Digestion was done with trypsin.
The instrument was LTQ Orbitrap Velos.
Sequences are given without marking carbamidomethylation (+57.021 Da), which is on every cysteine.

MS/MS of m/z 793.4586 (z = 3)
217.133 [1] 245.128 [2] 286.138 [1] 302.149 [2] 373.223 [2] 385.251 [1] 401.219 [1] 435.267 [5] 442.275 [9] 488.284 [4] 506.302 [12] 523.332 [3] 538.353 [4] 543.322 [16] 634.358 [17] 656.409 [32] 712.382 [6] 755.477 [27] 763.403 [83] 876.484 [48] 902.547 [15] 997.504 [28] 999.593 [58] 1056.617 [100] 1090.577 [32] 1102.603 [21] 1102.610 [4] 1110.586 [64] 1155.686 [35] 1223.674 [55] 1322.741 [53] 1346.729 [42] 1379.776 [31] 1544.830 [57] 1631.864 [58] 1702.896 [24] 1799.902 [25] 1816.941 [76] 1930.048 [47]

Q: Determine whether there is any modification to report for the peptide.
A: The answer is no.

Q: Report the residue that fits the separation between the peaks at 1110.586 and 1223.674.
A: A residue mass of 113.084, that of leucine or isoleucine (L/I), matches the observed gap of 113.088.

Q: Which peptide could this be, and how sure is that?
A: GVEIGLAHGYLLVGPFVLTGPLR (prob. 99%)

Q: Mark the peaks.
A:
y3: 385.251
y4: 442.275
y5: 543.322
y6: 656.409
y7: 755.477
y8: 902.547
y9: 999.593
y10: 1056.617
y11: 1155.686
b3: 286.138
b10: 997.504
b11: 1110.586
b12: 1223.674
b13: 1322.741
b14: 1379.776
b22^2+: 1102.610
int PF-CO: 217.133
int PF: 245.128
int GPF: 302.149
int VGPF: 401.219

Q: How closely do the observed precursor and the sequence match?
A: Taking 793.4580 as the calculated m/z, the error equals +0.7 ppm.

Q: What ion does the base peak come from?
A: The annotation at m/z 1056.617 is y10, which stands for the last 10 residues (GPFVLTGPLR), charge 1+.

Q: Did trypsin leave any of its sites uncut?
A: No missed cleavages.

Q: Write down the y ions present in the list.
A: y3, y4, y5, y6, y7, y8, y9, y10 and y11.